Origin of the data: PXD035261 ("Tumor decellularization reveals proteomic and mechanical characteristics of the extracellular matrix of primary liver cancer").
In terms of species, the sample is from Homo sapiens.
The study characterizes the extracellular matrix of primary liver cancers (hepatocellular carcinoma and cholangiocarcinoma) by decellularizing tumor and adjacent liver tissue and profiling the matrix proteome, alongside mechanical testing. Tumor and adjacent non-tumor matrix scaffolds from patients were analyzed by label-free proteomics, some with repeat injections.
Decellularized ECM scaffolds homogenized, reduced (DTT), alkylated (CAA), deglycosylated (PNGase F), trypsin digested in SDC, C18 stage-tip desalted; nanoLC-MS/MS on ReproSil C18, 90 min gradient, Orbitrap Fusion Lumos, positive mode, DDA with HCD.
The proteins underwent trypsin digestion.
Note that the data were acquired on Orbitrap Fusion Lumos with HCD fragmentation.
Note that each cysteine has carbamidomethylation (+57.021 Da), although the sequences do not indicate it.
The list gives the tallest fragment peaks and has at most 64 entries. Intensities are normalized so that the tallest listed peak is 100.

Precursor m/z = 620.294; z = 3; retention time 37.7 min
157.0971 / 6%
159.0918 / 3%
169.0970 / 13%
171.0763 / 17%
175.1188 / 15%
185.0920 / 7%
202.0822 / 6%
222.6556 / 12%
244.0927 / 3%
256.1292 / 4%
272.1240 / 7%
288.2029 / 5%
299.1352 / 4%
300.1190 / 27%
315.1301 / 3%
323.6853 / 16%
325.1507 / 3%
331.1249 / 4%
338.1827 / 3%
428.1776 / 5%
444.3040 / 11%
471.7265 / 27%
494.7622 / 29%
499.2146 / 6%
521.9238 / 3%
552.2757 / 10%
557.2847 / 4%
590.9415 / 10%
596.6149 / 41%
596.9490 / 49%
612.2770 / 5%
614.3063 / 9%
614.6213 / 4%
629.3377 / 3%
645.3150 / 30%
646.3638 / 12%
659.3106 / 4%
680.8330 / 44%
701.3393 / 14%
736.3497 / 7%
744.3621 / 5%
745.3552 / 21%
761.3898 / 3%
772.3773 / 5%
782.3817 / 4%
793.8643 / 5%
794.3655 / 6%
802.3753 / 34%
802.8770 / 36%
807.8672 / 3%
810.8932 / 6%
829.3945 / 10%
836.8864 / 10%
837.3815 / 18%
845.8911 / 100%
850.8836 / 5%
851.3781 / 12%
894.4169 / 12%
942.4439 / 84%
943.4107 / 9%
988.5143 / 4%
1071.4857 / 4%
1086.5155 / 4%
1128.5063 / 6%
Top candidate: APSNEAWDNLDSDIRR
Estimated probability: 99%
PTMs: none; Matched intensity: 68%; Bond coverage: 12 of 15; Source protein: Periostin (POSTN, Q15063); Residues: 136-151; Observed mass: 1857.860 Da; Termini: one end was not made by the enzyme; Order taken from the database: N9-L10, S12-D13, I14-R15
Ion assignments: 175.1188: y1, 444.3040: y3, 222.6556: y3^2, 646.3638: y5, 323.6853: y5^2, 761.3898: y6, 988.5143: y8, 494.7622: y8^2, 552.2757: y9^2, 645.3150: y10^2, 680.8330: y11^2, 745.3552: y12^2, 802.3753: y13^2, 845.8911: y14^2, 894.4169: y15^2, 596.6149: y15^3, 169.0970: b2, 256.1292: b3, 499.2146: b5, 629.3377: y5-NH3, 744.3621: y6-NH3, 1086.5155: y9-NH3, 736.3497: y12-H2O^2, 793.8643: y13-NH3^2, 836.8864: y14-H2O^2, 837.3815: y14-NH3^2, 614.6213: prec-NH3^3, 157.0971: internal PS-CO, 185.0920: internal PS, 202.0822: internal SN, 244.0927: internal NE, 299.1352: internal PSN, 315.1301: internal NEA, 331.1249: internal SNE, 428.1776: internal PSNE, 159.0918: imm. W, 596.9490: y15^3 M+1, 794.3655: y13-NH3^2 M+1, 802.8770: y13^2 M+1